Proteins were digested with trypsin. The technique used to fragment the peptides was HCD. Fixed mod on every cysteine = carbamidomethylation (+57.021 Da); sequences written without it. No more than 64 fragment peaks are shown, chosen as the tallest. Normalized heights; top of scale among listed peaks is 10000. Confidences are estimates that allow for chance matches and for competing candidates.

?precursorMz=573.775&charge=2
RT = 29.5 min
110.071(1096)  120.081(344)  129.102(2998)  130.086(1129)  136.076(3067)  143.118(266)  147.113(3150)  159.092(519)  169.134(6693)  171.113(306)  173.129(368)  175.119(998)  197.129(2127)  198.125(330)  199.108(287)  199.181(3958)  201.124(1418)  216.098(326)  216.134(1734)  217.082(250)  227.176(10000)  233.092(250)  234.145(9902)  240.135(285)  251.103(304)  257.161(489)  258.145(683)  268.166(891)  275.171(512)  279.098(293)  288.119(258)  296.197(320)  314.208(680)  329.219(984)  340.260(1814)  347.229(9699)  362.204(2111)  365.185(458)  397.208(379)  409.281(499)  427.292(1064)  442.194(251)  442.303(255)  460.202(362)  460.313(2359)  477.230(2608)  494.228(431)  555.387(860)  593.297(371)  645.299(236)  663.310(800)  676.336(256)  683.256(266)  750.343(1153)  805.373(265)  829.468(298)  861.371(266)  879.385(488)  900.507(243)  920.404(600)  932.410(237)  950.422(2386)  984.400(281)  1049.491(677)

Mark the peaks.
129.102 y_1-H2O; 130.086 y_1-NH3; 147.113 y_1; 159.092 imm. W; 169.134 a_2; 197.129 b_2; 257.161 y_2-H2O; 258.145 y_2-NH3; 268.166 b_3; 275.171 y_2; 288.119 int AES; 362.204 y_3; 397.208 b_4; 460.202 y_4-NH3; 477.230 y_4; 645.299 y_5-H2O; 663.310 y_5; 750.343 y_6; 861.371 y_7-H2O; 879.385 y_7; 932.410 y_8-H2O; 950.422 y_8; 1049.491 y_9

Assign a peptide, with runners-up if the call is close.
* PVAESWN(deam)SQK: high, 99%

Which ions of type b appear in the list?
b2, b3 and b4.